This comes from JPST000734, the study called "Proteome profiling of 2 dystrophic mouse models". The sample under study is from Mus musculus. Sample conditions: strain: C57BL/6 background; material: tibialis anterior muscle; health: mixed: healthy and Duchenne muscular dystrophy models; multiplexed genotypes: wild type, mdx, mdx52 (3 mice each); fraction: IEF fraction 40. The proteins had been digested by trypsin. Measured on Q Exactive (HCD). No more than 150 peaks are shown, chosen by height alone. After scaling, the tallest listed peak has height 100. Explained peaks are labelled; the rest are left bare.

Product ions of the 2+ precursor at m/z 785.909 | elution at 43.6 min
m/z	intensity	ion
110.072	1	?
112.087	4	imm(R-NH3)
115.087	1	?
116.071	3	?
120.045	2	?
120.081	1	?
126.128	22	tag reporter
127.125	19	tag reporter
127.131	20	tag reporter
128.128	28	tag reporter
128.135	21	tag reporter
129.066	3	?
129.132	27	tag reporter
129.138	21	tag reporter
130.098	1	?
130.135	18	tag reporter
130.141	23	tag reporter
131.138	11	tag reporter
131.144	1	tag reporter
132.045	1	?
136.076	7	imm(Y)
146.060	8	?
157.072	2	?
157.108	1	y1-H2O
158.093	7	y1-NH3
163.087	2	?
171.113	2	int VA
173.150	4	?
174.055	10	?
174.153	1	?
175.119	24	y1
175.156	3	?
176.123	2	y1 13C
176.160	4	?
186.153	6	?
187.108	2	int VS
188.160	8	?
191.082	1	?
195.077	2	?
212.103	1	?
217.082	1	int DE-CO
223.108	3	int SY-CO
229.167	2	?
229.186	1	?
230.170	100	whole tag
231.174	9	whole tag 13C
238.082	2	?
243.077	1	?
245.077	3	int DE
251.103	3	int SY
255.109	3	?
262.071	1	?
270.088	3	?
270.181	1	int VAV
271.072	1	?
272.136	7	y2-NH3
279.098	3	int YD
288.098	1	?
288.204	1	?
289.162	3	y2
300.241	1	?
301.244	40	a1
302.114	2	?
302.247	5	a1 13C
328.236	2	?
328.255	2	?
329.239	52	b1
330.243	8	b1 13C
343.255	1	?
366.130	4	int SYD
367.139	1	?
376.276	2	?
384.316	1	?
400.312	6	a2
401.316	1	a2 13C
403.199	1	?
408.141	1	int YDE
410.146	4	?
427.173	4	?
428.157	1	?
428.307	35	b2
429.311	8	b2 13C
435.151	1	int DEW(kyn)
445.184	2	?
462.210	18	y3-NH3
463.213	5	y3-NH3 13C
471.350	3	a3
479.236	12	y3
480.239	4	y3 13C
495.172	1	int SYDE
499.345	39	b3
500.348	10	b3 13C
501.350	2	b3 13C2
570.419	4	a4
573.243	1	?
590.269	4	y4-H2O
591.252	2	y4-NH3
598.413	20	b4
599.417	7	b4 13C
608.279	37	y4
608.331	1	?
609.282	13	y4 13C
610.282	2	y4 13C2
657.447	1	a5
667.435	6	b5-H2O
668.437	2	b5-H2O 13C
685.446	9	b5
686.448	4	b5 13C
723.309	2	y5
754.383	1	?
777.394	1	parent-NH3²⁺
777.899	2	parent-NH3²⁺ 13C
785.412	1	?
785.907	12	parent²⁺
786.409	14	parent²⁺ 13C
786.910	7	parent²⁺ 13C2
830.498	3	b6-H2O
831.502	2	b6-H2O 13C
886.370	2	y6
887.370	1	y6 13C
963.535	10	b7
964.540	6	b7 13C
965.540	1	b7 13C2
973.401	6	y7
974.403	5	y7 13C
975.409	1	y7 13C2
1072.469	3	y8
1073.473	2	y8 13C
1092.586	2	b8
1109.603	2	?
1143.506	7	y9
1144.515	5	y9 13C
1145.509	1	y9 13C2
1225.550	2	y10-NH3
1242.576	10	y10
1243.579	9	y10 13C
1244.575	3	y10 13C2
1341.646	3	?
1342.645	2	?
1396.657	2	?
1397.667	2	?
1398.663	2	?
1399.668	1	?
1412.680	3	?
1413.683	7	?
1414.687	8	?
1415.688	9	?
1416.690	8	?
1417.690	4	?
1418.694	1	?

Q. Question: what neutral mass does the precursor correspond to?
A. Mass (neutral) 1569.803 Da, computed as (m/z − 1.00728) × 2.

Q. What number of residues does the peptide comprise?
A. Number of residues: 11.

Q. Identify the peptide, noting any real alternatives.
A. (tmt)-VVAVSYDEW(kyn)NR - very likely

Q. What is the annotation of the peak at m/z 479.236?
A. The annotation at m/z 479.236 is y3, which stands for the last 3 residues (WNR), charge 1+.